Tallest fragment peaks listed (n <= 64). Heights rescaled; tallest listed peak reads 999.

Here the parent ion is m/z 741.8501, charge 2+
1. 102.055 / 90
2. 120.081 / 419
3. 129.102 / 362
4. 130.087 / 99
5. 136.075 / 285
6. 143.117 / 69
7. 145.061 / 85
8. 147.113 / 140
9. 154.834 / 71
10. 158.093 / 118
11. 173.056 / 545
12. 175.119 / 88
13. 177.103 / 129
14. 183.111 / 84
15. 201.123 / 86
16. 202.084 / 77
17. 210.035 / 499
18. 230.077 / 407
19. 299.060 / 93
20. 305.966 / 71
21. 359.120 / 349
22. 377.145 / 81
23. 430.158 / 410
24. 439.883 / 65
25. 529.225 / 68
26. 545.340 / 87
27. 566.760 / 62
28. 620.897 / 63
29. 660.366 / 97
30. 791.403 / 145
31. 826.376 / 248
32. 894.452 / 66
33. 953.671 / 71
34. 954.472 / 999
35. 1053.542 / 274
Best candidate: [Carbamyl]-EADAVYMDELRK
Assignment confidence: 90%
Runners-up: none found
Mods: carbamylation on the N-terminus; Elemental formula: C62H99N17O23S; Theoretical neutral mass: 1481.6820 Da; Bonds covered: 8 of 11; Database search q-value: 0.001; From protein: GMP synthase [glutamine-hydrolyzing] (guaA, Q18CT8); Measured neutral mass: 1481.686 Da
Ion assignments:
* 954.472 = y7
* 173.056 = b1
* 430.158 = b4
* 129.102 = y1-H2O
* 359.120 = b3
* 136.075 = immonium Y
* 1053.542 = y8
* 791.403 = y6
* 147.113 = y1
* 130.087 = y1-NH3
* 660.366 = y5
* 102.055 = immonium E
* 545.340 = y4
* 145.061 = a1
* 529.225 = b5

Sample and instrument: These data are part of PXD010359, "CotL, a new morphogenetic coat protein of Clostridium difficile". The sample was taken from Clostridioides difficile 630. Recorded for this sample: strain: 630; material: spores; extract: total spore proteins, urea 8 M. Protein cleavage by trypsin. The measurements used Q Exactive HF as the mass spectrometer and HCD for fragmentation.